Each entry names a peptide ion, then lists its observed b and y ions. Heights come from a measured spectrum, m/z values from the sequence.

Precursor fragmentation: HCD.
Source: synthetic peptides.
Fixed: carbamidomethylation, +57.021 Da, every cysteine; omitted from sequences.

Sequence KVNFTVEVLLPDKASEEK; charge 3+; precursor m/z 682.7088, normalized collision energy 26
147.113	7	y1
228.171	4	b2
276.155	15	y2
342.214	1	b3
346.185	2	y6^2
405.198	1	y3
409.724	6	b7^2
452.225	46	y8^2
459.258	16	b8^2
489.282	2	b4
492.230	3	y4
508.767	14	y9^2
515.800	11	b9^2
563.267	3	y5
565.309	4	y10^2
572.342	2	b10^2
590.330	2	b5
614.843	5	y11^2
678.382	1	b12^2
679.364	3	y12^2
689.398	5	b6
691.362	6	y6
728.898	2	y13^2
779.422	6	y14^2
806.389	5	y7
818.441	24	b7
821.464	1	b15^2
852.956	5	y15^2
885.985	9	b16^2
903.442	100	y8
909.978	27	y16^2
917.509	42	b8
950.507	4	b17^2
959.512	21	y17^2
1016.526	16	y9
1030.593	33	b9
1129.610	7	y10
1143.677	15	b10
1228.678	1	y11
1357.721	2	y12

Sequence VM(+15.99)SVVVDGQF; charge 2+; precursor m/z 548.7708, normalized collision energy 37
166.086	100	y1
247.111	14	b2
294.145	3	y2
334.143	22	b3
532.280	20	b5
631.348	26	b6
931.455	2	b9

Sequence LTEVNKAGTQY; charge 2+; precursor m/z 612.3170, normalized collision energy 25
182.081	21	y1
215.139	70	b2
310.140	14	y2
344.182	35	b3
411.187	4	y3
440.730	3	y8^2
443.250	16	b4
457.751	2	b9^2
468.209	4	y4
505.251	7	y9^2
521.780	15	b10^2
539.246	12	y5
555.775	17	y10^2
557.293	7	b5
667.341	21	y6
685.388	5	b6
756.425	10	b7
781.384	93	y7
813.446	6	b8
880.452	70	y8
914.494	14	b9
1009.495	100	y9
1042.553	10	b10
1110.543	24	y10

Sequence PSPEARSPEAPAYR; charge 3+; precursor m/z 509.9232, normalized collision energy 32
175.119	6	y1
185.092	19	b2
253.640	4	y4^2
338.182	1	y2
402.206	2	y7^2
409.219	2	y3
506.272	9	y4
523.773	1	y9^2
559.291	18	y10^2
560.275	3	b11^2
577.309	8	y5
623.812	10	y11^2
672.339	100	y12^2
715.855	37	y13^2
803.405	2	y7
890.437	2	y8

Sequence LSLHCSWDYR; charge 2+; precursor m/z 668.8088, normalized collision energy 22
201.123	7	b2
338.182	100	y2
451.266	20	b4
512.209	56	y7^2
568.751	36	y8^2
611.297	12	b5
612.267	12	y9^2
886.351	32	y6
999.435	82	b8
1023.410	9	y7

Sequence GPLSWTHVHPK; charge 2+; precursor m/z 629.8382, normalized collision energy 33
147.113	14	y1
155.081	75	b2
244.166	100	y2
268.166	19	b3
355.198	14	b4
359.703	2	y6^2
381.224	36	y3
452.743	3	y7^2
480.293	12	y4
496.259	23	y8^2
508.259	5	b9^2
541.277	2	b5
552.801	3	y9^2
556.785	2	b10^2
601.327	10	y10^2
617.352	22	y5
642.325	1	b6
718.399	42	y6
779.383	6	b7
878.452	16	b8
904.479	30	y7
991.511	49	y8
1015.511	31	b9
1104.595	17	y9

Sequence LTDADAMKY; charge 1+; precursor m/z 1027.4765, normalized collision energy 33
215.139	21	b2
310.176	100	y2
330.166	29	b3
401.203	22	b4
441.217	36	y3
512.254	33	y4
516.230	50	b5
587.267	88	b6
627.281	14	y5
698.318	19	y6
718.308	27	b7
813.345	12	y7
846.403	12	b8
914.392	10	y8

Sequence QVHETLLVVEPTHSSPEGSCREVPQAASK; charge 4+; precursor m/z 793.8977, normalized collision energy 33
147.113	30	y1
228.134	11	b2
234.145	44	y2
305.182	18	y3
354.687	11	b6^2
365.193	21	b3
376.219	18	y4
411.229	23	b7^2
460.764	23	b8^2
494.236	15	b4
553.290	6	b15^3
595.283	21	b5
601.330	56	y6
609.620	35	y17^3
643.302	8	y18^3
645.317	22	y12^2
675.653	60	y19^3
708.367	59	b6
718.668	10	y20^3
742.399	8	b13^2
751.690	12	y21^3
758.365	30	y14^2
784.713	8	y22^3
785.915	22	b14^2
801.881	28	y15^2
821.452	100	b7
829.431	9	b15^2
829.441	9	y8
845.397	50	y16^2
858.087	8	b23^3
913.926	32	y17^2
920.520	65	b8
964.450	15	y18^2
1012.976	86	y19^2
1019.588	19	b9
1077.498	28	y20^2
1127.032	36	y21^2
1148.631	18	b10
1176.566	16	y22^2
1233.108	10	y23^2
1515.722	10	y14

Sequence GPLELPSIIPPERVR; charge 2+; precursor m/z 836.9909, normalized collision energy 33
155.081	23	b2
175.119	25	y1
268.166	25	b3
274.187	5	y2
397.208	43	b4
430.288	16	y3
433.764	1	y7^2
510.292	22	b5
582.348	60	y10^2
607.345	2	b6
638.890	68	y11^2
656.384	4	y5
694.377	7	b7
703.412	14	y12^2
753.437	70	y6
759.954	4	y13^2
807.461	12	b8
808.480	7	y14^2
866.521	18	y7
920.545	10	b9
979.605	5	y8
1017.598	1	b10
1066.637	9	y9
1163.690	100	y10
1243.693	2	b12
1276.774	8	y11
1399.794	2	b13
1405.816	3	y12
1498.863	6	b14
1518.900	1	y13

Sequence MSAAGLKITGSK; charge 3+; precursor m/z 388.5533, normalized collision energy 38
147.113	37	y1
219.080	8	b2
234.145	30	y2
290.117	2	b3
291.166	40	y3
317.200	8	y6^2
330.181	1	b7^2
373.742	3	y7^2
392.214	100	y4
402.253	17	y8^2
437.771	23	y9^2
473.290	7	y10^2
505.298	66	y5
509.273	1	b11^2
516.806	2	y11^2
633.393	44	y6
746.477	8	y7
803.499	20	y8
874.536	13	y9
945.573	1	y10

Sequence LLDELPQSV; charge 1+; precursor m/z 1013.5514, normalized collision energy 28
118.086	1	y1
205.118	1	y2
227.175	2	b2
333.177	3	y3
342.202	4	b3
430.230	100	y4
471.245	20	b4
543.314	6	y5
584.329	7	b5
672.356	1	y6
681.382	1	b6
787.383	1	y7
809.440	1	b7
896.472	2	b8

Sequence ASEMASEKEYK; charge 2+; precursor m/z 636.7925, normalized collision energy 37
147.113	50	y1
159.076	34	b2
288.119	59	b3
310.176	44	y2
419.159	17	b4
427.716	15	y7^2
439.219	27	y3
493.237	27	y8^2
567.314	31	y4
601.274	13	y10^2
696.356	17	y5
783.388	77	y6
854.425	100	y7
963.409	6	b9
985.466	60	y8
1114.509	14	y9

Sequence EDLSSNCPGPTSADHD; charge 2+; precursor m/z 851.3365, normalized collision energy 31
245.077	18	b2
271.104	10	y2
358.161	7	b3
386.131	7	y3
445.193	6	b4
448.691	5	y9^2
457.168	5	y4
528.706	4	y10^2
544.200	13	y5
646.268	5	b6
742.300	22	y7
799.322	19	y8
896.374	100	y9
1056.405	17	y10
1170.448	11	y11
1257.480	16	y12
1344.512	13	y13